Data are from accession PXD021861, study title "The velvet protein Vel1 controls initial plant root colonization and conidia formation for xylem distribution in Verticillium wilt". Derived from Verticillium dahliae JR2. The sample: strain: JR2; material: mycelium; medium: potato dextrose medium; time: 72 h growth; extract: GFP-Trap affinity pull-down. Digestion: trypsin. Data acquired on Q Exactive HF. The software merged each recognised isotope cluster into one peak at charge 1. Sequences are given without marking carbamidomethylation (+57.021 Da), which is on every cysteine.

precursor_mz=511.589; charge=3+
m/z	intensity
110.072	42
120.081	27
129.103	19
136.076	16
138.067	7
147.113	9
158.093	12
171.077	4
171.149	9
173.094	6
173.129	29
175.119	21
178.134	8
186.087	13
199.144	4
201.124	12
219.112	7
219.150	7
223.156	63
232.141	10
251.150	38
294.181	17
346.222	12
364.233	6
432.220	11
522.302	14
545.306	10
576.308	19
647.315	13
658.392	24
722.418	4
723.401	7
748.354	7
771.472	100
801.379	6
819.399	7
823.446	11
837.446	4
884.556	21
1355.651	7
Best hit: TVEAALEATSQEQR (highly likely)
PTMs: none
Elemental formula: C62H105N19O26
Calculated monoisotopic mass: 1531.7478 Da
Share of listed intensity explained: 18%
Bond coverage: 6 of 13
Residues whose order the peaks leave open: T1-V2, E3-E7, S10-Q11, E12-Q13
Peak identities:
110.072	42	none
120.081	27	none
129.103	19	none
136.076	16	none
138.067	7	none
147.113	9	none
158.093	12	y1-NH3
171.077	4	none
171.149	9	none
173.094	6	none
173.129	29	a2
175.119	21	y1
178.134	8	none
186.087	13	none
199.144	4	none
201.124	12	b2
219.112	7	none
219.150	7	none
223.156	63	none
232.141	10	none
251.150	38	none
294.181	17	none
346.222	12	none
364.233	6	none
432.220	11	y3
522.302	14	none
545.306	10	none
576.308	19	none
647.315	13	y5
658.392	24	none
722.418	4	none
723.401	7	none
748.354	7	y6
771.472	100	none
801.379	6	y7-H2O
819.399	7	y7
823.446	11	none
837.446	4	none
884.556	21	none
1355.651	7	none